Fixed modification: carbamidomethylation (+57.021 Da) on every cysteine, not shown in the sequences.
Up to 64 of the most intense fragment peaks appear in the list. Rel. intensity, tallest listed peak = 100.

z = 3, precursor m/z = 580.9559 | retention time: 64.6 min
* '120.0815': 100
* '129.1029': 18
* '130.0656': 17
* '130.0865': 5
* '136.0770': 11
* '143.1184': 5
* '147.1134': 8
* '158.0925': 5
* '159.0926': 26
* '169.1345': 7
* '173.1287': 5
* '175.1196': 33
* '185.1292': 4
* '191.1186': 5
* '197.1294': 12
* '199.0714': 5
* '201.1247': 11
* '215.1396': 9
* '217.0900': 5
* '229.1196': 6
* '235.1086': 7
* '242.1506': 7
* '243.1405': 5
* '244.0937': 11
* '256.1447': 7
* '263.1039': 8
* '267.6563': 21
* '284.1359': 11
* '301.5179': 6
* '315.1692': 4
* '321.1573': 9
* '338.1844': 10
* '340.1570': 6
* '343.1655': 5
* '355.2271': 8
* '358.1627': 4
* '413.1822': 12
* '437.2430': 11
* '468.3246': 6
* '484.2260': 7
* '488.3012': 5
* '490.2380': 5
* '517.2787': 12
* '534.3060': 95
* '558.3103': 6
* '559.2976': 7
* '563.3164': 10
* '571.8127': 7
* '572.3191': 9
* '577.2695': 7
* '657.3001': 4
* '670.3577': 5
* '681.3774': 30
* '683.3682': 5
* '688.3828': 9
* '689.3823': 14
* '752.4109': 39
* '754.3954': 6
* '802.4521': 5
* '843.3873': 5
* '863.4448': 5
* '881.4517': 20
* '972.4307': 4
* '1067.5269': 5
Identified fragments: 175.1196 is y1; 338.1844 is y2; 437.2430 is y3; 534.3060 is y4; 267.6563 is y4++; 681.3774 is y5; 752.4109 is y6; 881.4517 is y7; 1067.5269 is y8; 263.1039 is b2; 490.2380 is b4; 577.2695 is b5; 158.0925 is y1-NH3; 321.1573 is y2-NH3; 517.2787 is y4-NH3; 863.4448 is y7-H2O; 657.3001 is b6-NH3; 235.1086 is a2; 169.1345 is int PV-CO; 197.1294 is int PV; 201.1247 is int DL-CO; 229.1196 is int DL; 315.1692 is int LNS; 343.1655 is int DLN; 413.1822 is int PWE; 120.0815 is immonium F; 136.0770 is immonium Y; 159.0926 is immonium W
Candidates:
1) FDLNSPWEAFPVYR (prob. 99%)
Mods: none
Elemental formula: C84H113N19O22
Precursor mass error: +8.7 ppm
Bonds covered: 11 of 13
Protein's organism: Homo sapiens
Precursor neutral mass: 1739.846 Da

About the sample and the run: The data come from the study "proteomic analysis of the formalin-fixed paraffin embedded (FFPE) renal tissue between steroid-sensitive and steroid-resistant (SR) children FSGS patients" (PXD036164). Species of origin: Homo sapiens. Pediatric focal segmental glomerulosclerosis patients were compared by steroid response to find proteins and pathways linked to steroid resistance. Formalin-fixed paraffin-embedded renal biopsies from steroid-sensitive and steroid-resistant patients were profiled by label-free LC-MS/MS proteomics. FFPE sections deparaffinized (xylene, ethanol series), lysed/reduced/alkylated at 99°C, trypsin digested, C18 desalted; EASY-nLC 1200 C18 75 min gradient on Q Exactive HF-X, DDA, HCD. Experimental condition: material: kidney biopsy, formalin-fixed paraffin-embedded; clinical group: focal segmental glomerulosclerosis (children). The peptides come from proteins digested with trypsin. Acquired with HCD fragmentation.